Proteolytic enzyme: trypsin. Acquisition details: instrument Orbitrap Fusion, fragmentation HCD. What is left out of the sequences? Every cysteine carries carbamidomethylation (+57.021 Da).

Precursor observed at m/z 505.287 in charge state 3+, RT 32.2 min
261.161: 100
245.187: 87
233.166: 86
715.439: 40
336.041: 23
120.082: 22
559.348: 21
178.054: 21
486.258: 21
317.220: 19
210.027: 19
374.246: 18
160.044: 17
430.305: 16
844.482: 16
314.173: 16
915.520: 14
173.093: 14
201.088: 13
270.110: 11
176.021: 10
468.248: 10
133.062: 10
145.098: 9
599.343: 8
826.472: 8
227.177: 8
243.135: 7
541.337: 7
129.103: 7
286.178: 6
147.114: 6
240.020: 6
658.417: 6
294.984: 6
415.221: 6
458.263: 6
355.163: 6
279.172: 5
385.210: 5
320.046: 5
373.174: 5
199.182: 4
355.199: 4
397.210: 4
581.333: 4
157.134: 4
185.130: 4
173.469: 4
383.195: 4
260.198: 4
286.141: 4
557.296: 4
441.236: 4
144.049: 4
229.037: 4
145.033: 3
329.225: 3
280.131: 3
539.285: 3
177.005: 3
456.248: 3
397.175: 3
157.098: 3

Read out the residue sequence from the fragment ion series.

Given a precursor m/z of 505.287 and a charge of 3+, the neutral mass equals 1512.839 Da.

y ladder, starting at 19.018 for water plus a proton, read from the C-terminus:
y1 147.114: +128.096 = K
y2 260.198: +113.084 = L/I
y3 317.220: +57.022 = G
y4 430.305: +113.085 = L/I
y5 559.348: +129.043 = E
y6 658.417: +99.069 = V
y7 715.439: +57.022 = G
y8 844.482: +129.043 = E
y9 915.520: +71.038 = A
Intact peptide (MH+) less the final y ion: 598.33 = a stretch of undetermined residues

From the N-terminus, the b series, with one proton (1.007) as its origin:
b2 173.093: +172.086 = a gap, perhaps A + T
b3 286.178: +113.085 = L/I
b4 415.221: +129.043 = E
b5 486.258: +71.037 = A
b6 599.343: +113.085 = L/I

These steps get as far as {172.086}LEALAEGVELGLK, leaving the gaps open. Mass does not tell L from I, so L stands for either.

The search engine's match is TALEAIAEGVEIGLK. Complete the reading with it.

- TA: calculated 172.085, observed 172.086
Total: 1512.840 Da calculated, 1512.839 Da from the precursor.

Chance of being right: 99%
Annotated peaks: [(129.103, "y1-H2O"), (145.098, "a2"), (147.114, "y1"), (173.093, "b2"), (260.198, "y2"), (286.141, "EGV internal"), (286.178, "b3"), (314.173, "ALE internal"), (317.220, "y3"), (385.210, "ALEA internal"), (397.210, "b4-H2O"), (415.221, "b4"), (430.305, "y4"), (458.263, "y9^2"), (468.248, "b5-H2O"), (486.258, "b5"), (541.337, "y5-H2O"), (559.348, "y5"), (581.333, "b6-H2O"), (599.343, "b6"), (658.417, "y6"), (715.439, "y7"), (826.472, "y8-H2O"), (844.482, "y8"), (915.520, "y9")]